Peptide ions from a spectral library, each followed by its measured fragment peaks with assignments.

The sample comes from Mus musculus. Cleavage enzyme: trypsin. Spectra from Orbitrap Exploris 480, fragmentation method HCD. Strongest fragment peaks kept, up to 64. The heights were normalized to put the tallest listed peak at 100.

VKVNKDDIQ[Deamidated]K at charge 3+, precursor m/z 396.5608
101.071 9
102.055 9
104.053 11
110.072 19
112.087 4
120.081 16
129.103 100 y1-H2O
130.087 11 y1-NH3
136.076 16
143.118 7
147.114 17 y1
172.117 6
175.119 24
187.145 11
189.087 5
195.077 7
213.088 4
217.138 21
221.962 10
228.171 4 b2
240.134 4
241.082 9
258.146 4 y2-H2O
277.658 6
278.025 14
283.145 5
312.664 6
313.175 6
356.691 11
357.858 5
358.196 5
365.683 4 y6-NH3^2
393.226 5
407.217 7
417.249 5
431.220 13 y7^2
431.727 4
439.237 17
464.727 8
480.755 21 y8^2
488.235 5
492.256 4
504.266 5 y4
510.754 10
520.247 5
529.237 5
536.290 5 y9-NH3^2
544.801 28 y9^2
545.796 5
546.267 32
547.260 5
548.281 6
554.302 4
555.304 5
617.305 5
619.299 9 y5
659.342 10
691.342 4
712.376 6
747.387 7 y6
820.370 7
861.443 6 y7
872.402 5
960.502 5 y8
Probability: 95%